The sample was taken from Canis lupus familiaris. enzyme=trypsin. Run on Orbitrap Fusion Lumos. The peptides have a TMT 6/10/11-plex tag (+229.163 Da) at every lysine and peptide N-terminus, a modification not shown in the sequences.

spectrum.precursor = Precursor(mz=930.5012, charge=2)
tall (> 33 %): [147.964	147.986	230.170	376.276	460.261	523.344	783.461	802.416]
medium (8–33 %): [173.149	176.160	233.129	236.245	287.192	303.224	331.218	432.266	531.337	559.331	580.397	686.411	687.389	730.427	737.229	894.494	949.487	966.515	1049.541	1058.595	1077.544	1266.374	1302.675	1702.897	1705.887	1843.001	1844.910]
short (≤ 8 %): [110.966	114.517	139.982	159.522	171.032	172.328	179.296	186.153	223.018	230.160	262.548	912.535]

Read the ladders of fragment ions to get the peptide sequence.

Precursor (2+) at m/z 930.5012: neutral mass 1858.988 Da.

Starting from water plus a proton (19.018), the y series reads from the C-terminus:
y1 376.276: +357.258 = K(+229.16)
y2 523.344: +147.068 = F
y3 686.411: +163.067 = Y
y4 783.461: +97.050 = P
y6 1058.595: +275.134 = perhaps F + Q (order unknown)
Last y ion to MH+: 801.40 = a gap, left open

With a proton (1.007) as the starting point, the b ladder from the N-terminus reads:
b1 331.218: +330.211 = T with the terminal +229.16
b2 460.261: +129.043 = E
b3 559.331: +99.070 = V
b4 687.389: +128.058 = Q
b5 802.416: +115.027 = D
b6 949.487: +147.071 = F
b7 1077.544: +128.057 = Q

The spectrum matches TEVQDFQPYFK, whose calculated mass is 1858.987 Da.

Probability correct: 0.99
Explained peaks:
230.170: cleaved tag
303.224: a1+
331.218: b1+
376.276: y1+
432.266: a2+
460.261: b2+
523.344: y2+
531.337: a3+
559.331: b3+
686.411: y3+
687.389: b4+
783.461: y4+
802.416: b5+
894.494: y5-NH3+
949.487: b6+
1049.541: a7+
1058.595: y6+
1077.544: b7+